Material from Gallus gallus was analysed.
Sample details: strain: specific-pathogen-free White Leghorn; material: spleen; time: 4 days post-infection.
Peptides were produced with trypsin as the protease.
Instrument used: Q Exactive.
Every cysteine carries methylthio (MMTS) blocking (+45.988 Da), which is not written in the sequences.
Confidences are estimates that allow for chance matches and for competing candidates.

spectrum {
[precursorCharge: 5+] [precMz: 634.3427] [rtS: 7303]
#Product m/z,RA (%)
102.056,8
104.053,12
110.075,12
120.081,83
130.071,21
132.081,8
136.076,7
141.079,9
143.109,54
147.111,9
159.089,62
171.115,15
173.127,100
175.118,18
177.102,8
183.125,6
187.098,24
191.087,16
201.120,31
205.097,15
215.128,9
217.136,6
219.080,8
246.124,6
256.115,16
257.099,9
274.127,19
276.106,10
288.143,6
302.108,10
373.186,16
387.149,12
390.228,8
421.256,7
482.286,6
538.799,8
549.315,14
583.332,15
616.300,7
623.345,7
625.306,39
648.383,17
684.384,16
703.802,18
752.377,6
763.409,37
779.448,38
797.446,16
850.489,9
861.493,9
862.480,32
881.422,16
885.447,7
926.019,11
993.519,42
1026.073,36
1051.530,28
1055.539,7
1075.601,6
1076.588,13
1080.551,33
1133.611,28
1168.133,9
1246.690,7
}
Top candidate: SIFGEDALANVSIEKPIHLGPEAPVTGHIR, near certain, 99%
PTMs: none
Precursor error: -0.1 ppm
Backbone bonds with an ion: 15 of 29
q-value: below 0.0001
Protein: Coatomer subunit beta (COPB1, Q5ZIA5)
Neutral mass: 3166.677 Da
Stretches of unproven order: S1-I2, F3-L8, A9-N10, S12-I13, P16-H18, P21-E22, P24-V25, G27-I29
Marked peaks:
- 102.056: immonium E
- 120.081: immonium F
- 173.127: a(2)
- 175.118: y(1)
- 201.120: b(2)
- 390.228: y(7)++
- 421.256: int IHLG
- 482.286: y(4)
- 538.799: y(10)++
- 583.332: y(5)
- 684.384: y(19)+++
- 779.448: y(7)
- 797.446: y(15)++
- 850.489: y(8)
- 861.493: y(16)++
- 926.019: y(17)++
- 1026.073: y(19)++
- 1075.601: y(20)++
- 1076.588: y(10)
- 1133.611: y(11)
- 1168.133: y(22)++
- 1246.690: y(12)